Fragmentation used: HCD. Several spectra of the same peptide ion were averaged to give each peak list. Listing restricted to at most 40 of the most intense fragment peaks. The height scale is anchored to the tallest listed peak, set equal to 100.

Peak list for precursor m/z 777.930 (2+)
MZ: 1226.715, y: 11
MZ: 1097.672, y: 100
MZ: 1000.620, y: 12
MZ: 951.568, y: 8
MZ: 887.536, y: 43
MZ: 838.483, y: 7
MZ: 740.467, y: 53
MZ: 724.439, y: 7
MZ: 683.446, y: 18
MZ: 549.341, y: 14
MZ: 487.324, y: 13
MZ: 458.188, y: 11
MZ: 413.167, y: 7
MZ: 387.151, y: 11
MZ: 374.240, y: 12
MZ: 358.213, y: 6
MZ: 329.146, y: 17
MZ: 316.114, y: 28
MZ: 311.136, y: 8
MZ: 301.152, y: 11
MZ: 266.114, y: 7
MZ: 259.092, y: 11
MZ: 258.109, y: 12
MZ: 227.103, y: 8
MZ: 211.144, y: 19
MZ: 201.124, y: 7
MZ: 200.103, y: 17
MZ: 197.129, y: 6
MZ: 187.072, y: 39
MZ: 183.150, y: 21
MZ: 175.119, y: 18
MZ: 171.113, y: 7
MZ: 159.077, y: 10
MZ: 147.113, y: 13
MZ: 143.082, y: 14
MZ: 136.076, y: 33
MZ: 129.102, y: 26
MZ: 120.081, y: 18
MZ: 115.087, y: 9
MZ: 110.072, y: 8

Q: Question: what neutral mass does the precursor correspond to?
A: It is 1553.845 Da, since (m/z − 1.00728) × 2 gives that value.

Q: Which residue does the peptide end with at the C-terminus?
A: K, that is, lysine.

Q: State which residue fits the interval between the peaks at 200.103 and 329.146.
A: The two peaks differ by 129.043; this matches glutamate (E), residue mass 129.043.

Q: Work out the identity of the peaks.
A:
- a2, 115.087
- immonium F, 120.081
- y1-H2O, 129.102
- b2, 143.082
- y1, 147.113
- int(GE-CO), 159.077
- int(PL-CO), 183.150
- int(GE), 187.072
- int(PV), 197.129
- b3, 200.103
- int(PL), 211.144
- int(EP), 227.103
- int(AGE), 258.109
- int(EE), 259.092
- a4, 301.152
- b4-H2O, 311.136
- int(GEE), 316.114
- b4, 329.146
- int(PLF), 358.213
- y3, 374.240
- int(AGEE), 387.151
- int(GEEP), 413.167
- b5, 458.188
- y4, 487.324
- y10²⁺, 549.341
- y6, 683.446
- y7, 740.467
- y8, 887.536
- y9, 1000.620
- y10, 1097.672
- y11, 1226.715

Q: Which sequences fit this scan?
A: AAGEEPLFGPVLNIK - 0.99

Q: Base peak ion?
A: m/z 1097.672 is assigned as y10, that is, the last 10 residues (PLFGPVLNIK), charge 1+.